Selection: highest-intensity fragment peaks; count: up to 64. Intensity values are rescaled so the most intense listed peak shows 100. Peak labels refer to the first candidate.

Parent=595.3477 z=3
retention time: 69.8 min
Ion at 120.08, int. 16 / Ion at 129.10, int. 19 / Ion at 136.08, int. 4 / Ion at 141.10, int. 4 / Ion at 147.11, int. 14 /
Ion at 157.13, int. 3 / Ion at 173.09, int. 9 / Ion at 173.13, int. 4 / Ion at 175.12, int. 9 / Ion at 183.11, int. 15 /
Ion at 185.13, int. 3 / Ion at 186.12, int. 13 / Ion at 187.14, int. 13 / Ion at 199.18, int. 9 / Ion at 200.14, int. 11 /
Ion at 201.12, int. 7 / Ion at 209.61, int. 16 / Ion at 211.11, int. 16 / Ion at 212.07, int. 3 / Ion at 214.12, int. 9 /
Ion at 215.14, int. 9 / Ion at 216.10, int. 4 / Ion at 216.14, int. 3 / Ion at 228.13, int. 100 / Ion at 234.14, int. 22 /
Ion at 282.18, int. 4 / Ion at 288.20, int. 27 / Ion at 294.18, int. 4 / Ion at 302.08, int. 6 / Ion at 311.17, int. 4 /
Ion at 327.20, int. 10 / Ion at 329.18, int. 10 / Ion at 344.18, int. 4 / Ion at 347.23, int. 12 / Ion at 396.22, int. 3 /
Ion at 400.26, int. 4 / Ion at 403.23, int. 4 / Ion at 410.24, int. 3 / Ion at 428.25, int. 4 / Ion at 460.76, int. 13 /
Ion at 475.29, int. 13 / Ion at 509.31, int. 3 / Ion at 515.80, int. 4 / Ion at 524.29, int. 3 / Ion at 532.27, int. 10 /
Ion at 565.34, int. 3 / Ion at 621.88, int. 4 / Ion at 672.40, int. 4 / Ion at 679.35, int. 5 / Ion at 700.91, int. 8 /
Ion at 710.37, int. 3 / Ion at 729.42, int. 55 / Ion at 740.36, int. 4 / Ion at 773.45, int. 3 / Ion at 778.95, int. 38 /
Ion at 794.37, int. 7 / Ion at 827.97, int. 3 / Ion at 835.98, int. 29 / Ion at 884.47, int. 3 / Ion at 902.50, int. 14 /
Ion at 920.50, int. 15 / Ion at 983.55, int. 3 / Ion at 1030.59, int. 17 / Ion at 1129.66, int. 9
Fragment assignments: 129.10 = y1-18 | 147.11 = y1 | 157.13 = internal AI-28 | 173.13 = internal IS-28 | 183.11 = internal IS-18 | 185.13 = internal AI | 186.12 = internal NV-28 | 187.14 = internal TI-28 | 200.14 = a2 | 201.12 = internal IS | 211.11 = b2-17 | 214.12 = internal NV | 215.14 = internal TI | 216.10 = internal GGT | 216.14 = y2-18 | 228.13 = b2 | 234.14 = y2 | 311.17 = internal QIS-18 | 327.20 = b3 | 329.18 = internal QIS | 347.23 = y3 | 475.29 = y4 | 515.80 = y9^2 | 565.34 = y10^2 | 621.88 = y11^2 | 672.40 = y12^2 | 700.91 = y13^2 | 729.42 = y14^2 | 773.45 = y7 | 778.95 = y15^2 | 835.98 = y16^2 | 884.47 = y8-18 | 902.50 = y8 | 1030.59 = y9 | 1129.66 = y10
Interpretation: INVGGTIVKENAIQISK (near certain)
Elemental formula: C78H138N22O25
Monoisotopic mass: 1783.0203 Da
Precursor error: +0.5 ppm
Bond coverage: 14 of 16

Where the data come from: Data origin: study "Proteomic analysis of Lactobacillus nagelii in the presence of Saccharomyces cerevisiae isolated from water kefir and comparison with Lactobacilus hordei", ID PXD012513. Conditions of this sample: organism: Liquorilactobacillus hordei; strain: TMW 1.1822; material: whole culture cells; treatment: none (single culture); time: 10 hour; medium: water kefir medium. The enzyme used for digestion was trypsin. Instrument used: Q Exactive HF. Fragmentation used: HCD.